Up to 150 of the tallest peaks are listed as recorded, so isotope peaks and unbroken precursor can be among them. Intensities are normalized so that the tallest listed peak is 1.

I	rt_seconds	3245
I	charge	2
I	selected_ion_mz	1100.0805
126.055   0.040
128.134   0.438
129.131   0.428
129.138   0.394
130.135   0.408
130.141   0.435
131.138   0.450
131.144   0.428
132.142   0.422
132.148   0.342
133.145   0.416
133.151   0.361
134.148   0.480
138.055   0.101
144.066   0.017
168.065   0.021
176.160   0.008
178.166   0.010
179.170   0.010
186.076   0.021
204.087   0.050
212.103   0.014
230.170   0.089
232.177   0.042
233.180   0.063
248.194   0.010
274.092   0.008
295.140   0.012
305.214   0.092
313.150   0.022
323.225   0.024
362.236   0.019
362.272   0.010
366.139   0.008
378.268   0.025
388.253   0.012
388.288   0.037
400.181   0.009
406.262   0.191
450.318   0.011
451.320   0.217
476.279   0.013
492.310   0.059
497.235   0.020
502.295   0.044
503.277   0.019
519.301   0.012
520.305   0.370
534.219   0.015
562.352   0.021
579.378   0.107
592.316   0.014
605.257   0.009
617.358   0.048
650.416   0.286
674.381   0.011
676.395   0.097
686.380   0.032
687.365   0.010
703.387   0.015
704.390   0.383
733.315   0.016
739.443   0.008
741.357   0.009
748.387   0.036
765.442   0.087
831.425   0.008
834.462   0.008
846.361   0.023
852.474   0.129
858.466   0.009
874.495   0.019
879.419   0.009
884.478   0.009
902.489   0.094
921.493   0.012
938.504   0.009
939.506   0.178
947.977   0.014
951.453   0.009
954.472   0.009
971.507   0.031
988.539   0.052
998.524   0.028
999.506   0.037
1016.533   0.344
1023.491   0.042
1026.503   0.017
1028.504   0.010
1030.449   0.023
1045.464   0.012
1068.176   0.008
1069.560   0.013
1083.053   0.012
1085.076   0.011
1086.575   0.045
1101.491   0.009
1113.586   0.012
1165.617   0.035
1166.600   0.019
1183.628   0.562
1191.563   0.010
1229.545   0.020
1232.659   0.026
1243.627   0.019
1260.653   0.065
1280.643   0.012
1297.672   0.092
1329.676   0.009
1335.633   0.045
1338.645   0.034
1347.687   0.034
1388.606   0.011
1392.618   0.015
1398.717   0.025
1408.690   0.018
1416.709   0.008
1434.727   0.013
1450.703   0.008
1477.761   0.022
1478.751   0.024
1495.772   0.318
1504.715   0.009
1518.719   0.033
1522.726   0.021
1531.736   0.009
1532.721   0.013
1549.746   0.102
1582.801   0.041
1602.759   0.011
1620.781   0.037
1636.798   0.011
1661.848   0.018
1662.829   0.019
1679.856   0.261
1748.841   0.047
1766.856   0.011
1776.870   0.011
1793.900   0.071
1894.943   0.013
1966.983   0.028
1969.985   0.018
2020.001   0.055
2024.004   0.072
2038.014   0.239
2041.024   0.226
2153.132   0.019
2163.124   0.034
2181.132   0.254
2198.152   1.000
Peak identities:
451.320 → y1
579.378 → y2
650.416 → y3
765.442 → y4
852.474 → y5
939.506 → y6
1086.575 → y7
1183.628 → y8
592.316 → y8^2+
1297.672 → y9
1398.717 → y10
1495.772 → y11
748.387 → y11^2+
1582.801 → y12
1679.856 → y13
1793.900 → y14
406.262 → b1
520.305 → b2
617.358 → b3
704.390 → b4
902.489 → b6
1016.533 → b7
1113.586 → b8
1260.653 → b9
1347.687 → b10
1434.727 → b11
1549.746 → b12
1620.781 → b13
1748.841 → b14
562.352 → y2-17
834.462 → y5-18
921.493 → y6-18
1165.617 → y8-18
1166.600 → y8-17
1280.643 → y9-17
1477.761 → y11-18
1478.751 → y11-17
1661.848 → y13-18
1662.829 → y13-17
831.425 → y13-18^2+
1776.870 → y14-17
502.295 → b2-18
503.277 → b2-17
686.380 → b4-18
687.365 → b4-17
884.478 → b6-18
998.524 → b7-18
999.506 → b7-17
1243.627 → b9-17
1329.676 → b10-18
1416.709 → b11-18
1531.736 → b12-18
1532.721 → b12-17
1602.759 → b13-18
378.268 → a1
492.310 → a2
676.395 → a4
874.495 → a6
988.539 → a7
1232.659 → a9
212.103 → internal NP
295.140 → internal PTN-18
313.150 → internal PTN
400.181 → internal SPTN
497.235 → internal PSPTN
534.219 → internal PFSSD
605.257 → internal PFSSDA
305.214 → intact tag
128.134 → reporter
129.131 → reporter
129.138 → reporter
130.135 → reporter
130.141 → reporter
131.138 → reporter
131.144 → reporter
132.142 → reporter
132.148 → reporter
133.145 → reporter
133.151 → reporter
134.148 → reporter
Rank 1: [+304.2071]-TNPSPTNPFSSDAQK[+304.2071] (high)
Modified residues: a TMTpro tag on the N-terminus and a TMTpro tag on K15
Mass error: -0.0 ppm
Cleavages seen: 14 of 14
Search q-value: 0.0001
Measured neutral mass: 2198.146 Da

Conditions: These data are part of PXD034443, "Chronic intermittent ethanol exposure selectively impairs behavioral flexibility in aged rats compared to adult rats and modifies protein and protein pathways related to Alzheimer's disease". Sample source (organism): Rattus norvegicus. Experimental condition: material: hippocampus; time: aged (70 weeks old at start); tmt mix: ethanol gavage and water gavage rats; fraction: 3. Protease: trypsin. Data acquired on Q Exactive HF.